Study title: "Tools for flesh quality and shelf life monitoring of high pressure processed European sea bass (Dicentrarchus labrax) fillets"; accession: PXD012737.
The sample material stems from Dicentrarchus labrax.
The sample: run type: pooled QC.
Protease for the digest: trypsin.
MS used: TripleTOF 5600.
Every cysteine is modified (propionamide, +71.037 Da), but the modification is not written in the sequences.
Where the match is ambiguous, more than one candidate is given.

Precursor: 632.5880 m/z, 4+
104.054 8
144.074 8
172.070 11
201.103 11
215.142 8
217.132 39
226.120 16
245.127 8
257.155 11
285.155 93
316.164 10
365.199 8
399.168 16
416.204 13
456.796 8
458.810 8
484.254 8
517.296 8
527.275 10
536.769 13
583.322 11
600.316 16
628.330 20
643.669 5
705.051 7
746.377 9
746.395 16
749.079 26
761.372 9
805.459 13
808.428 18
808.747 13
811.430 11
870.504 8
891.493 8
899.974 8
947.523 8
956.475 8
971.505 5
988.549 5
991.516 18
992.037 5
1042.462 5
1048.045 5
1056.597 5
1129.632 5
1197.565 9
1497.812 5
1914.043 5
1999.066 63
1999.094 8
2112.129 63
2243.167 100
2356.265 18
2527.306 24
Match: NGLMLAEIEELRVALEQTERGR, probability 90%
Calculated monoisotopic mass: 2526.3224 Da
Error: +0.2 ppm
Backbone bonds with an ion: 8 of 21
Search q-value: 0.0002
Taxon: Dicentrarchus labrax
Observed mass: 2526.323 Da
Residues whose order the peaks leave open: N1-G2, I8-E9, E10-E16, Q17-R22
Ion assignments:
104.054 8 Imm-M
144.074 8 a2
172.070 11 b2
201.103 11 ?
215.142 8 ?
217.132 39 ?
226.120 16 ?
245.127 8 ?
257.155 11 ?
285.155 93 b3
316.164 10 ?
365.199 8 ?
399.168 16 b4-17
416.204 13 b4
456.796 8 ?
458.810 8 ?
484.254 8 ?
517.296 8 ?
527.275 10 ?
536.769 13 ?
583.322 11 ?
600.316 16 b6
628.330 20 precursor-17^4+
643.669 5 ?
705.051 7 ?
746.377 9 ?
746.395 16 y6
749.079 26 ?
761.372 9 ?
805.459 13 ?
808.428 18 ?
808.747 13 ?
811.430 11 ?
870.504 8 ?
891.493 8 b16^2+
899.974 8 y15^2+
947.523 8 ?
956.475 8 ?
971.505 5 b9
988.549 5 ?
991.516 18 y17-17^2+
992.037 5 ?
1042.462 5 ?
1048.045 5 y18-17^2+
1056.597 5 ?
1129.632 5 ?
1197.565 9 ?
1497.812 5 ?
1914.043 5 ?
1999.066 63 y17
1999.094 8 ?
2112.129 63 y18
2243.167 100 y19
2356.265 18 y20
2527.306 24 ?